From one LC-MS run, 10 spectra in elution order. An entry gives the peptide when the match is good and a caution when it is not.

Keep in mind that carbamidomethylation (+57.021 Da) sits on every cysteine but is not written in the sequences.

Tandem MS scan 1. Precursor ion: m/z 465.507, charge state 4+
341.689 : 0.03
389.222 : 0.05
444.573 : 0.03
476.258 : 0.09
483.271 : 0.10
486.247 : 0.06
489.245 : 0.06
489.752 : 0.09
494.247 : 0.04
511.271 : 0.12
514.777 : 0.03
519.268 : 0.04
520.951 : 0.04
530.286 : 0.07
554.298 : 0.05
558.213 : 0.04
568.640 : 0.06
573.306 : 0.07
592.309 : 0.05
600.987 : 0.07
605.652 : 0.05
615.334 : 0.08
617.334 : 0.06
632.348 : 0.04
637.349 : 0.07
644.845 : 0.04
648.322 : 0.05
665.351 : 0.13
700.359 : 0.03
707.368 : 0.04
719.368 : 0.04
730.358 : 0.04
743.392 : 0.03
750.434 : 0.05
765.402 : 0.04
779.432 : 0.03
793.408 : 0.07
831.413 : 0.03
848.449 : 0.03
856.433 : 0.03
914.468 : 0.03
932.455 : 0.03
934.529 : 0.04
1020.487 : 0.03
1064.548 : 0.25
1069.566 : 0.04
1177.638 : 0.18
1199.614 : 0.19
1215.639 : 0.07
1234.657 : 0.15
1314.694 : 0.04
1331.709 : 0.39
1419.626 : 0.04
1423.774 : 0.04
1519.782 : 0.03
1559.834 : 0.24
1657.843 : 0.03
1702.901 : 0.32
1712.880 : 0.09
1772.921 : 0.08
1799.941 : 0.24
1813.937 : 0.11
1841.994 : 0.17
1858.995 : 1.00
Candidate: unidentified

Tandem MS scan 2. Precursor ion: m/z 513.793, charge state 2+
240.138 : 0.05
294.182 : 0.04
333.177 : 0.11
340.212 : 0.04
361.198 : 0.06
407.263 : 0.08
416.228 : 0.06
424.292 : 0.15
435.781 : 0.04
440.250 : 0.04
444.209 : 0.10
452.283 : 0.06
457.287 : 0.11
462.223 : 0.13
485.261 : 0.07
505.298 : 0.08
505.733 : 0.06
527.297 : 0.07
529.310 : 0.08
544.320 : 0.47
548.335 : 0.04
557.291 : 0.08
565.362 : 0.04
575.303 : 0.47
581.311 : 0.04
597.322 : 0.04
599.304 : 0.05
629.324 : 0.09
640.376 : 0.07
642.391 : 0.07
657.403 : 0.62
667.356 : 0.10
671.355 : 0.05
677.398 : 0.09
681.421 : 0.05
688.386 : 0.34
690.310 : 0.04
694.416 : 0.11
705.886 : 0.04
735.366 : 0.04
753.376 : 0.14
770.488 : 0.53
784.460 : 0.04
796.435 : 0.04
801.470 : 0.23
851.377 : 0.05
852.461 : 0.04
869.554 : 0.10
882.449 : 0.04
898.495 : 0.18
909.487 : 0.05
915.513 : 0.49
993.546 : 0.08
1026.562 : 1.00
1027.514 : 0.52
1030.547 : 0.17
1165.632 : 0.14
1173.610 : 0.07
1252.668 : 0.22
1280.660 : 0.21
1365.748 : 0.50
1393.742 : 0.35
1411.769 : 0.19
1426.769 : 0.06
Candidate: no confident match

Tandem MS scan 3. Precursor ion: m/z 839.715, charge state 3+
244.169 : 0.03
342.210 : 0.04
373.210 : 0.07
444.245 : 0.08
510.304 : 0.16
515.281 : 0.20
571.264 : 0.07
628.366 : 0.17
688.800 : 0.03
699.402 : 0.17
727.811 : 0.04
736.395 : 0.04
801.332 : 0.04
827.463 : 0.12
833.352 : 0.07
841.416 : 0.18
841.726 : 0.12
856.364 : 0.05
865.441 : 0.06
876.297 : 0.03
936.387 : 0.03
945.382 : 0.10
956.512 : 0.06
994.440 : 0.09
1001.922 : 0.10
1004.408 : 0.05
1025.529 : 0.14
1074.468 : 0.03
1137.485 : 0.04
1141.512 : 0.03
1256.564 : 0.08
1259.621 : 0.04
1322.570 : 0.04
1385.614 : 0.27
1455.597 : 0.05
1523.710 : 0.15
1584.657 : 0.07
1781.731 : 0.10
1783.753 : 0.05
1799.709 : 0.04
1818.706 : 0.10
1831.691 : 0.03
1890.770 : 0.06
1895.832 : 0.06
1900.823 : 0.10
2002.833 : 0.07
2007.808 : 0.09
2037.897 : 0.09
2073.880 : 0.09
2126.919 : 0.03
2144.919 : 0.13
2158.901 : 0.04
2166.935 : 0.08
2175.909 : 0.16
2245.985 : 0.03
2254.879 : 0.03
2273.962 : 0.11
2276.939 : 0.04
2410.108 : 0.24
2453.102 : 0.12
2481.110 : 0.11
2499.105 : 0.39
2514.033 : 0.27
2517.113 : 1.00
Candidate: KAAAPAPEEEM(diox)DECEQALAAEPK
Assignment confidence: 0.85
Runners-up: none
PTMs: dioxidation on M11; Chemical formula: C103H165N27O42S2; Calculated mass: 2516.1047 Da; Bonds covered: 12 of 22; Species: Mus musculus
Interpreted peaks: y2 = 244.169, y3 = 373.210, y4 = 444.245, y5 = 515.281, y6 = 628.366, y7 = 699.402, y8 = 827.463, y9 = 956.512, y15 = 1781.731, y17 = 2007.808, y17++ = 1004.408, y19 = 2175.909, b4 = 342.210, b6 = 510.304, b8 = 736.395, b9 = 865.441, b16 = 1818.706, b17++ = 945.382, b18 = 2002.833, b18++ = 1001.922, b19 = 2073.880, b20 = 2144.919, b21 = 2273.962, b21++ = 1137.485, y19-NH3 = 2158.901, b17-H2O++ = 936.387, b20-H2O = 2126.919, parent = 2517.113

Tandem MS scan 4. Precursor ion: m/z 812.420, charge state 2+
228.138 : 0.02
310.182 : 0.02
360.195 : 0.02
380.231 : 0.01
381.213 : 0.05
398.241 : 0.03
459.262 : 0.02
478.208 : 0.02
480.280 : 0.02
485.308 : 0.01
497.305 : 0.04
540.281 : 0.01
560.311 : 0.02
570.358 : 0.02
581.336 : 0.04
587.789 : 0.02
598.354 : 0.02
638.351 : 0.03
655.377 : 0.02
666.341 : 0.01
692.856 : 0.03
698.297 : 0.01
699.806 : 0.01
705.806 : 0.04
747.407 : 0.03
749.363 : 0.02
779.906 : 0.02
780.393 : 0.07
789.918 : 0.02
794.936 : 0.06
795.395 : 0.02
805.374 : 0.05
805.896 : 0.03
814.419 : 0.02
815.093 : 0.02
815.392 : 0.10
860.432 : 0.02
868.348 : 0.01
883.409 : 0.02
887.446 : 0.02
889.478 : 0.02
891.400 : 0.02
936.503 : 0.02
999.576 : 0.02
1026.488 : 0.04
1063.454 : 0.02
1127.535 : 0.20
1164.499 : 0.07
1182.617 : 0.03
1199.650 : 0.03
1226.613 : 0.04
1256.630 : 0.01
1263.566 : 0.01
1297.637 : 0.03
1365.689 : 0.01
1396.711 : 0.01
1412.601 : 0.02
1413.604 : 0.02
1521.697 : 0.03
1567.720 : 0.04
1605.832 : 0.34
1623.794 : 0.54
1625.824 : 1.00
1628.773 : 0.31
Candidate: QVVAVTGDGTND(-h2o)GPALK
Assignment confidence: 0.15
Runners-up: QVVAVTGDGT(-h2o)NDGPALK [0.15]; QVVAVTGD(-h2o)GTNDGPALK [0.10]
The peaks do not settle the modification site.
Interpreted peaks under the best match: y5 = 485.308, y11 = 1026.488, y12 = 1127.535, y13 = 1226.613, y14 = 1297.637, y15 = 1396.711, b2 = 228.138, b4 = 398.241, b5 = 497.305, b6 = 598.354, b7 = 655.377, y8-NH3 = 780.393, b3-NH3 = 310.182, b4-H2O = 380.231, b4-NH3 = 381.213, b5-NH3 = 480.280, b6-NH3 = 581.336, b7-NH3 = 638.351, a6 = 570.358

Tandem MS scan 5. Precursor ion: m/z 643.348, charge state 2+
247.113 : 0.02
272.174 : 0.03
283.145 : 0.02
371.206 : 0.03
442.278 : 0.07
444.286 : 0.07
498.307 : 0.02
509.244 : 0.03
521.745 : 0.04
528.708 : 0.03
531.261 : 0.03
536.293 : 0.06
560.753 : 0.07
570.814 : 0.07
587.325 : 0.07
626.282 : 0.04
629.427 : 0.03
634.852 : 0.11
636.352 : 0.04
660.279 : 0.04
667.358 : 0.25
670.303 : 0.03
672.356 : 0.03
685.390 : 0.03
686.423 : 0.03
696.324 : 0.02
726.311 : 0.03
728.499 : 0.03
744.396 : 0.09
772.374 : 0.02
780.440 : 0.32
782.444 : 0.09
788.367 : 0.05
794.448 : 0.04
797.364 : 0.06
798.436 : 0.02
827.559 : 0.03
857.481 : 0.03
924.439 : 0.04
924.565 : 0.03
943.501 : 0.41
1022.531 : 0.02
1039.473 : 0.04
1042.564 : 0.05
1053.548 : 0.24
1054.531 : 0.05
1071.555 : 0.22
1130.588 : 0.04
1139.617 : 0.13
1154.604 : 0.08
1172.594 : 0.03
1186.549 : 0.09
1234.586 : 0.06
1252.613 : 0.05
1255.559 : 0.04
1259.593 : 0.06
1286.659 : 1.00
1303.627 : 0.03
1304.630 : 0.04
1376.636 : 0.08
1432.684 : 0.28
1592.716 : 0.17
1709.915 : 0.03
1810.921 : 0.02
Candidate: ITQYLD(-h2o)AGGIPR
Assignment confidence: 0.85
Runners-up: none
PTMs: dehydration on D6; Chemical formula: C58H92N16O17; Calculated mass: 1284.6826 Da; Bonds covered: 7 of 11; Species: Mus musculus
Interpreted peaks: y2 = 272.174, y4 = 442.278, y7 = 667.358, y8 = 780.440, y9 = 943.501, y10 = 1071.555, y10++ = 536.293, y11 = 1172.594, y10-H2O = 1053.548, y10-NH3 = 1054.531, y11-H2O = 1154.604

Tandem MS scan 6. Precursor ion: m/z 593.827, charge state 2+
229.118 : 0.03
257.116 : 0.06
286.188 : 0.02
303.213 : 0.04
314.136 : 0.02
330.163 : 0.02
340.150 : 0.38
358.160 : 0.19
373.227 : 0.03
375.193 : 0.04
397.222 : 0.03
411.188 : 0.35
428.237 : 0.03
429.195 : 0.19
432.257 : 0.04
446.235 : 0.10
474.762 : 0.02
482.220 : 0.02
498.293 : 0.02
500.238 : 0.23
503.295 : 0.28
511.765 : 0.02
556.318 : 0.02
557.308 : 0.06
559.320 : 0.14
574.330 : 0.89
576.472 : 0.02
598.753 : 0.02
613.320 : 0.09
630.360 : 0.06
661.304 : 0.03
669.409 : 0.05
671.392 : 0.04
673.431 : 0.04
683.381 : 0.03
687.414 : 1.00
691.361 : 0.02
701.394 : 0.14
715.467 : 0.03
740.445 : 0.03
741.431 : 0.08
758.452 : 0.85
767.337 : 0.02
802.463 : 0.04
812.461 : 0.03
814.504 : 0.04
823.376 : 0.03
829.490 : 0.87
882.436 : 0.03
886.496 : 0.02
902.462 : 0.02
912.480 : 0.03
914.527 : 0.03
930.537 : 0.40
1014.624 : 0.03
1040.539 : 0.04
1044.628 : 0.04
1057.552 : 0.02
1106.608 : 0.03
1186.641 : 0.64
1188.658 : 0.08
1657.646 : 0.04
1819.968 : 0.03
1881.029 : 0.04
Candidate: (fo)-DITAALAAERK
Assignment confidence: 0.85
Runners-up: none
PTMs: formylation on the N-terminus; Chemical formula: C50H87N15O18; Calculated mass: 1185.6354 Da; Bonds covered: 9 of 10; Species: Mus musculus
Interpreted peaks: y2 = 303.213, y3 = 432.257, y4 = 503.295, y5 = 574.330, y6 = 687.414, y7 = 758.452, y8 = 829.490, y9 = 930.537, b2 = 257.116, b3 = 358.160, b4 = 429.195, b5 = 500.238, b6 = 613.320, b10 = 1040.539, y2-NH3 = 286.188, y5-H2O = 556.318, y5-NH3 = 557.308, y6-H2O = 669.409, y7-H2O = 740.445, y7-NH3 = 741.431, y8-NH3 = 812.461, b3-H2O = 340.150, b4-H2O = 411.188, b5-H2O = 482.220, b10-H2O++ = 511.765, a2 = 229.118, a3 = 330.163, parent = 1186.641

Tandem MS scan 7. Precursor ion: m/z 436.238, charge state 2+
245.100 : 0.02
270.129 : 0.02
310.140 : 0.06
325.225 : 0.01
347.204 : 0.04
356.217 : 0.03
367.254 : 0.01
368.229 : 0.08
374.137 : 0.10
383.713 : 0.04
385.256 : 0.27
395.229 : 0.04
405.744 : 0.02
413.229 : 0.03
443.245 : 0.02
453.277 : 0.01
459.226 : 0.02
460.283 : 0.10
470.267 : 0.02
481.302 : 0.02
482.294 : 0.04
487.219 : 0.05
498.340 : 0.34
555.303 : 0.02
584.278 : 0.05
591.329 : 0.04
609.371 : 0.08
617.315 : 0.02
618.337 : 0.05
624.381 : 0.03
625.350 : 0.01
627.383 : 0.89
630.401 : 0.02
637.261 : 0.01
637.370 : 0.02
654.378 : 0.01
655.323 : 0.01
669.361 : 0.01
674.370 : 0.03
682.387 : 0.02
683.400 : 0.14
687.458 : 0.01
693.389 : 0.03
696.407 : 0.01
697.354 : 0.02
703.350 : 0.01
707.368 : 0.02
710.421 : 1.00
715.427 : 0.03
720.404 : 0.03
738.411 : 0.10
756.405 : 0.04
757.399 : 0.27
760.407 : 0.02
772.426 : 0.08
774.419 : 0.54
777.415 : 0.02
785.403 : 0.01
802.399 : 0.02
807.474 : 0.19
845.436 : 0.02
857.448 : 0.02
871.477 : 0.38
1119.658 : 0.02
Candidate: PM(ox)ELPIR
Assignment confidence: 0.99
Runners-up: none
PTMs: oxidation on M2; Chemical formula: C38H66N10O11S; Calculated mass: 870.4633 Da; Bonds covered: 6 of 6; Specificity: one end was not made by the enzyme
Interpreted peaks: y3 = 385.256, y4 = 498.340, y5 = 627.383, y6 = 774.419, b2 = 245.100, b3 = 374.137, b4 = 487.219, b5 = 584.278, b6 = 697.354, y3-NH3 = 368.229, y5-H2O = 609.371, y6-CH4SO = 710.421, y6-H2O = 756.405, y6-NH3 = 757.399, b3-CH4SO = 310.140, a4 = 459.226, a6 = 669.361, parent = 871.477

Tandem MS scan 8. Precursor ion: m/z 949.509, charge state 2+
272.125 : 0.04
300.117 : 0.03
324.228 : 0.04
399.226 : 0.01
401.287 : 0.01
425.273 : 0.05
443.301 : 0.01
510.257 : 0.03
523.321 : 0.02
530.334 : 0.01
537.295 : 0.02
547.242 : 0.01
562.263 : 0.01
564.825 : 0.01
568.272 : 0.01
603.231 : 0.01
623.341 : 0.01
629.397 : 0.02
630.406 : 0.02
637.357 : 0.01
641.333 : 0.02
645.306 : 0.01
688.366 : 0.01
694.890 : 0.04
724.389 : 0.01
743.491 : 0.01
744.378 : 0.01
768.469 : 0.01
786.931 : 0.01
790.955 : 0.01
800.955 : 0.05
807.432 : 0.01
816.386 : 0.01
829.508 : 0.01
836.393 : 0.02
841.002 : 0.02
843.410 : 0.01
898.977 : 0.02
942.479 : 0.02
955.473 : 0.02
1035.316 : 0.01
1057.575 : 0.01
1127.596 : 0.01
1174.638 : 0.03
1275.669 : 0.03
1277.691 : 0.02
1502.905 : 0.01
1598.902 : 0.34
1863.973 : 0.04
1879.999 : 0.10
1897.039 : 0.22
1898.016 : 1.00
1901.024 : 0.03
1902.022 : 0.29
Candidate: (fo)-GDVPILTTEDSIVSKPAK
Assignment confidence: 0.85
Runners-up: none
PTMs: formylation on the N-terminus; Chemical formula: C83H140N20O30; Calculated mass: 1897.0044 Da; Bonds covered: 9 of 17; Species: Mus musculus
Interpreted peaks: y4 = 443.301, y5 = 530.334, y6 = 629.397, y8 = 829.508, y10++ = 537.295, y11 = 1174.638, y12 = 1275.669, y13++ = 694.890, y15 = 1598.902, b3 = 300.117, b5 = 510.257, b6 = 623.341, b7 = 724.389, y15-H2O++ = 790.955, b8-H2O = 807.432, a3 = 272.125, parent = 1898.016, internal PIL = 324.228

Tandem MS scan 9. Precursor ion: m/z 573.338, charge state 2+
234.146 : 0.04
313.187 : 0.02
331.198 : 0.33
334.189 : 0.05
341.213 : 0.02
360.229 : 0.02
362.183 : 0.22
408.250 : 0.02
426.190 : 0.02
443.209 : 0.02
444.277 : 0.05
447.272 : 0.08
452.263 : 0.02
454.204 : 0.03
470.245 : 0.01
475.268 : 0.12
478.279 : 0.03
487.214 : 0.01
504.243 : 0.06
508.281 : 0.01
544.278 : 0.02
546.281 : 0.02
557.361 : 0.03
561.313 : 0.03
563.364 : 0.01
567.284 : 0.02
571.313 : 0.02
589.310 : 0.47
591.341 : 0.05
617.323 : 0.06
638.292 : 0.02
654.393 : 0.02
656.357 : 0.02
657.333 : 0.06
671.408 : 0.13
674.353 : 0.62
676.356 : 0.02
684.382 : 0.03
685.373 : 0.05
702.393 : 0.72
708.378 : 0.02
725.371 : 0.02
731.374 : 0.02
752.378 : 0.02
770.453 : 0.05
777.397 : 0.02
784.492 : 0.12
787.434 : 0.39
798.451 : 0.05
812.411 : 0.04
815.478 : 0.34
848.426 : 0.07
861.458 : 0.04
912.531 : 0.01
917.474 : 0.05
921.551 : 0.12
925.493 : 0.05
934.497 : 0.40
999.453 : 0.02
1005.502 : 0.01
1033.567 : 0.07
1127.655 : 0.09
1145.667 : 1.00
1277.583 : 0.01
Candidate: (pyro)-ELHINLIPSK
Assignment confidence: 0.60
Runners-up: none
Interpreted peaks: y2 = 234.146, y3 = 331.198, y4 = 444.277, y5 = 557.361, y6 = 671.408, y7 = 784.492, y8 = 921.551, b3 = 362.183, b4 = 475.268, b5 = 589.310, b6 = 702.393, b7 = 815.478, b8 = 912.531, y3-H2O = 313.187, b6-H2O = 684.382, b6-NH3 = 685.373, b7-NH3 = 798.451, a3 = 334.189, a4 = 447.272, a5 = 561.313, parent = 1145.667, internal LHIN = 478.279

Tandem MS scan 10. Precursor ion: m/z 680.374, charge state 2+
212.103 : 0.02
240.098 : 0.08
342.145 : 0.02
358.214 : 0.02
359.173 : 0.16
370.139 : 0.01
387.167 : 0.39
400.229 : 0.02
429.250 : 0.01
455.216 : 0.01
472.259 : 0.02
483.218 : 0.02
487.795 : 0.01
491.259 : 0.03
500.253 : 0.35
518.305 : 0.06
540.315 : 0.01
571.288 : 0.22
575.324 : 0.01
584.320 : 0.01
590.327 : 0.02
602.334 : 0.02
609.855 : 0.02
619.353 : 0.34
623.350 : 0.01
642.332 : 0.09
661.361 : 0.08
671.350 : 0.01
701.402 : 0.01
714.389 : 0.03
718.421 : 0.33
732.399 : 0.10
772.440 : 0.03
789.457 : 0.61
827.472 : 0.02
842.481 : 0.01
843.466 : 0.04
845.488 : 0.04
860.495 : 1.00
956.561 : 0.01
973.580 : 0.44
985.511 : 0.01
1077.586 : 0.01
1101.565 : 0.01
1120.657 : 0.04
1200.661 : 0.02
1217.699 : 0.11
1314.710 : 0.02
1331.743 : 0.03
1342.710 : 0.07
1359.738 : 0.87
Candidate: (fo)-NPFLAAVTTNRK
Assignment confidence: 0.90
Runners-up: none
PTMs: formylation on the N-terminus; Chemical formula: C60H98N18O18; Calculated mass: 1358.7306 Da; Bonds covered: 8 of 11; Species: Mus musculus
Interpreted peaks: y4 = 518.305, y5 = 619.353, y6 = 718.421, y7 = 789.457, y8 = 860.495, y9 = 973.580, y10 = 1120.657, y11 = 1217.699, b2 = 240.098, b3 = 387.167, b4 = 500.253, b5 = 571.288, y3-NH3 = 400.229, y8-H2O = 842.481, y8-NH3 = 843.466, y9-NH3 = 956.561, b3-NH3 = 370.139, a2 = 212.103, a3 = 359.173, a4 = 472.259, parent = 1359.738, internal PFL = 358.214, internal PFLA = 429.250

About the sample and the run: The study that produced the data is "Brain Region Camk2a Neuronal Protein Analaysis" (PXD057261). The sample comes from Mus musculus. The digest was prepared with trypsin. Recorded on timsTOF Pro.